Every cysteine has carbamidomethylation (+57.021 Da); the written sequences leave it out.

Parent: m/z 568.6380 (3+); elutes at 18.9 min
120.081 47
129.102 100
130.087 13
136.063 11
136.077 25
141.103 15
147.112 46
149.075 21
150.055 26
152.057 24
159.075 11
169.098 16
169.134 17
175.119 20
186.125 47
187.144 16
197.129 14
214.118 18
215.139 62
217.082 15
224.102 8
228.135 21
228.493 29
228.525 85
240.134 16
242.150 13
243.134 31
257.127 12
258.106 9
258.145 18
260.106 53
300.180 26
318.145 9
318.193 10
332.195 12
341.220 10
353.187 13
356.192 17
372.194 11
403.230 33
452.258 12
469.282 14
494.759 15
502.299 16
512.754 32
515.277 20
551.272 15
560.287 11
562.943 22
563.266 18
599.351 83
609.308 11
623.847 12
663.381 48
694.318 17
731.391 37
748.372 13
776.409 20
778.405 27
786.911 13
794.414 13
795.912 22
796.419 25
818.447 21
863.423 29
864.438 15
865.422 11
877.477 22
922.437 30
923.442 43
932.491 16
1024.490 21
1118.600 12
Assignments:
120.081 Imm-F
129.102 y1-H2O
130.087 y1-NH3
147.112 y1
215.139 a2
228.135 internal VAG
243.134 b2
257.127 internal AGQ
258.145 y2-NH3
300.180 y6++
332.195 y3
356.192 internal VAGQ
403.230 y4
502.299 y5
599.351 y6
731.391 y14++
786.911 y15-H2O++
795.912 y15++
796.419 y15++ 13C
932.491 y9
Match: IESEKGKDAFPVAGQK
How sure: high
Modified residues: none
Elemental formula: C75H122N20O25
Intensity explained: 37%
Bonds covered: 8 of 15
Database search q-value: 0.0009
Organism: Homo sapiens
Neutral mass: 1702.892 Da

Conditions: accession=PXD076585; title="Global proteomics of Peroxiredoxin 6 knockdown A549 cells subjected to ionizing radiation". Source organism: Homo sapiens. Experimental condition: strain: A549; material: cells. Proteolysis was carried out with trypsin. Fragmentation: HCD; instrument: Orbitrap Exploris 480.